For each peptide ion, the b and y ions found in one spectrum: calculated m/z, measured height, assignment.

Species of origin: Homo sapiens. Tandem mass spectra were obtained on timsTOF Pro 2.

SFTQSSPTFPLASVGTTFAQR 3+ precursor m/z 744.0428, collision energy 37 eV
521.283,"92" y4+
551.246,"49" b5+
638.278,"72" b6+
723.378,"60" y6+
780.400,"100" y7+
1037.537,"68" y10+

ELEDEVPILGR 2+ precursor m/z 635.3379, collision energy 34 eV
345.224,"37" y3+
372.177,"25" b3+
555.361,"100" y5+
616.246,"29" b5+
654.430,"23" y6+
715.314,"30" b6+
783.472,"11" y7+
898.499,"20" y8+
1027.542,"28" y9+
1140.626,"19" y10+

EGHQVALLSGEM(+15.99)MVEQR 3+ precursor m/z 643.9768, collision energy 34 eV
303.178,"100" y2+
311.651,"44" b6++
324.130,"34" b3+
368.193,"53" b7++
424.735,"74" b8++
432.220,"53" y3+
452.189,"94" b4+
468.251,"60" b9++
531.289,"78" y4+
541.734,"63" y9++
551.257,"53" b5+
561.283,"39" b11++
622.294,"92" b6+
634.801,"57" b12++
662.329,"73" y5+
735.378,"62" b7+
809.364,"38" y6+
848.462,"41" b8+
938.407,"29" y7+
992.516,"49" b10+
995.428,"57" y8+
1082.460,"25" y9+